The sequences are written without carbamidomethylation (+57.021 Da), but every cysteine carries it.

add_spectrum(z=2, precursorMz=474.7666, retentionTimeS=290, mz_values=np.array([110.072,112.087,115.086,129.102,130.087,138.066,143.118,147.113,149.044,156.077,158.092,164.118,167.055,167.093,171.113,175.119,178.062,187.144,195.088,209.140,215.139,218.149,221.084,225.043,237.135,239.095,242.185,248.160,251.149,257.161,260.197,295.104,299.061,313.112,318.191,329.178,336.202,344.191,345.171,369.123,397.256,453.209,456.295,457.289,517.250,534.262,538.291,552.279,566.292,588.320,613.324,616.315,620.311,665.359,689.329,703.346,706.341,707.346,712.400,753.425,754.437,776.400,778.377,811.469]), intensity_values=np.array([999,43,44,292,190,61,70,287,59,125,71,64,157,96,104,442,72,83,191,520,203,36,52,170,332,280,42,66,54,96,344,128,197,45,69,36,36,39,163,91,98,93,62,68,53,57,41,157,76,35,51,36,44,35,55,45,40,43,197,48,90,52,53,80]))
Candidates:
#1 HVVSEHLK | 0.99
Modifications: none
Precursor mass error: -0.2 ppm
Protein match: Radial spike protein 8 (RSP8, Q27YU6)
Residues: 8-15
Protein's organism: Chlamydomonas reinhardtii
Stretches of unproven order: S4-E5
Labelled peaks: 110.07 is immonium H | 129.10 is y1-18 | 130.09 is y1-17 | 147.11 is y1 | 209.14 is a2 | 237.14 is b2 | 242.19 is y2-18 | 251.15 is internal HL | 260.20 is y2 | 318.19 is b3-18 | 336.20 is b3 | 345.17 is b6(2+) | 397.26 is y3 | 453.21 is internal VSEH | 534.26 is b5-18 | 552.28 is b5 | 613.32 is y5 | 689.33 is b6 | 712.40 is y6 | 811.47 is y7

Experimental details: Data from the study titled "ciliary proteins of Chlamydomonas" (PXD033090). The sample material stems from Chlamydomonas reinhardtii. Conditions of this sample: strain: 21gr (CC-1690, mt+); genotype: wild type; material: cilia. Protease: trypsin. The mass spectrometer used was Q Exactive HF, with HCD as the fragmentation method.